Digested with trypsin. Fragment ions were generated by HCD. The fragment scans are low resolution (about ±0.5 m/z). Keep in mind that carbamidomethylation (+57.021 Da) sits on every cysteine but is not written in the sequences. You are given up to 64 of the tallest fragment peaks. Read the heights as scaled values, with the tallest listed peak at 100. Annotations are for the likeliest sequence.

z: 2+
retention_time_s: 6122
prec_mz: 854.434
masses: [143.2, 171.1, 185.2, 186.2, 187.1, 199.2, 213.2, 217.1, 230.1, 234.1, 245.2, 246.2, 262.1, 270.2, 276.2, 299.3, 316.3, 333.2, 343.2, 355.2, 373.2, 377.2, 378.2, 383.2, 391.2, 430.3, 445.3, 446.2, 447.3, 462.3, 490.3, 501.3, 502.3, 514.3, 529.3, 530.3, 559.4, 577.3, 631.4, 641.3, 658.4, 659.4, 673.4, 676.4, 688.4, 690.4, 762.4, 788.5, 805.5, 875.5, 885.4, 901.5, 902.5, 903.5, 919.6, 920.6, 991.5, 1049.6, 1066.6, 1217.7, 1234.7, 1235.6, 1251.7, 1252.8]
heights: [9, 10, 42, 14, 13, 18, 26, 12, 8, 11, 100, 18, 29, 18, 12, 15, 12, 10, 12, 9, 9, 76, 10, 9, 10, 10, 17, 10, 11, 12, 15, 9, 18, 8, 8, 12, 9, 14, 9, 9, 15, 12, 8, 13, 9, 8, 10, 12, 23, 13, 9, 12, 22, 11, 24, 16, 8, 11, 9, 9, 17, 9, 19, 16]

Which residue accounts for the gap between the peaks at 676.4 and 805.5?
The observed gap, 129.1, agrees with the residue mass of glutamate (E), 129.0.

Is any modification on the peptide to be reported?
Nope.

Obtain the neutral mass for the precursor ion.
1706.853 Da, the result of (m/z minus 1.00728) times 2.

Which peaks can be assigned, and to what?
234.1 [a(2)+]; 245.2 [y(2)+]; 262.1 [b(2)+]; 377.2 [b(3)+]; 378.2 [b(3)+ isotope]; 462.3 [a(4)+]; 490.3 [b(4)+]; 514.3 [y(5)+]; 529.3 [b(5)-H2O+]; 530.3 [b(5)-NH3+]; 658.4 [b(6)-H2O+]; 676.4 [b(6)+]; 788.5 [b(7)-NH3+]; 805.5 [b(7)+]; 901.5 [b(8)-H2O+]; 902.5 [b(8)-NH3+]; 919.6 [b(8)+]; 920.6 [b(8)+ isotope]; 1049.6 [b(9)-NH3+]; 1066.6 [b(9)+]; 1251.7 [b(11)+]; 1252.8 [b(11)+ isotope]

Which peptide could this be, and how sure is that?
FNDLGEENFQGLVLI
Match confidence: almost certain
Close rivals: -